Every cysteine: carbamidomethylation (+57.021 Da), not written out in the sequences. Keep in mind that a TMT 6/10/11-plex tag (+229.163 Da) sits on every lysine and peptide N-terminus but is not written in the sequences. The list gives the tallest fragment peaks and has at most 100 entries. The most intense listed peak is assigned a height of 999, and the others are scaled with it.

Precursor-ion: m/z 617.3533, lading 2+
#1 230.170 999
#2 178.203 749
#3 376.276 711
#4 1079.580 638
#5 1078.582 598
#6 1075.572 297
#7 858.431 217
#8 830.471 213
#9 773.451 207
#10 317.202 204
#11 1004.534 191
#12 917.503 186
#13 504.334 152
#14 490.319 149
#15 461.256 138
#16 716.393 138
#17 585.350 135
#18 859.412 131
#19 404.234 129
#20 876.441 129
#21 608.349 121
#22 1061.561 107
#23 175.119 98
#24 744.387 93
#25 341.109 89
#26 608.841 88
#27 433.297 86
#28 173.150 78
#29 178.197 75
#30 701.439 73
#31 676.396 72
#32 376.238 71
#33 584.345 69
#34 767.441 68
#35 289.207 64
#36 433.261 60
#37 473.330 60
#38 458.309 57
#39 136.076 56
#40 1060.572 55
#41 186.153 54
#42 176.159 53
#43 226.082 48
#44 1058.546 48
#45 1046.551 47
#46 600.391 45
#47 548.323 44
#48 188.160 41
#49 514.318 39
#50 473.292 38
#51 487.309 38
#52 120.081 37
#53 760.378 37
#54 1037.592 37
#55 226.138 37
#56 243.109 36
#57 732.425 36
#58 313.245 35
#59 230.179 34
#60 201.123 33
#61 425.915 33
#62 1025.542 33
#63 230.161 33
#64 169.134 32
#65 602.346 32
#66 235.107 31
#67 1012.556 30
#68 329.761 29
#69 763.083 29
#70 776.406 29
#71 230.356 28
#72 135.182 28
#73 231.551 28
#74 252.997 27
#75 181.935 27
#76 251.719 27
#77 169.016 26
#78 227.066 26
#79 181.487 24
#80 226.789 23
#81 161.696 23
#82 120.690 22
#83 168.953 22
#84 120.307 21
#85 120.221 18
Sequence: SSGPWNK
Conf.: 99%
Mods: only the fixed ones; Calculated monoisotopic mass: 1232.6919 Da; From protein: Protein CDV3 (Cdv3, Q4VAA2); Location: 160-166; Observed mass: 1232.692 Da; Stretches of unproven order: none
Marked peaks:
  230.170 tag ion
  289.207 a1
  317.202 b1
  376.238 a2
  376.276 y1
  404.234 b2
  433.261 a3
  461.256 b3
  473.292 y2-NH3
  490.319 y2
  608.349 p-H2O^2+
  608.841 p-NH3^2+
  676.396 y3
  716.393 a5
  744.387 b5
  773.451 y4
  830.471 y5
  858.431 b6
  917.503 y6

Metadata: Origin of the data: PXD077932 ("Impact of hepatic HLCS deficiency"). Sampled organism(s): Mus musculus. Experimental condition: run type: fraction series; material: liver; genotype: Hlcs floxed; time: 24 h fasted; tmt mix: eGFP-injected control and iCre-injected Hlcs liver knockout; fraction: 7. The digestion used trypsin. Acquired on Orbitrap Fusion Lumos with HCD.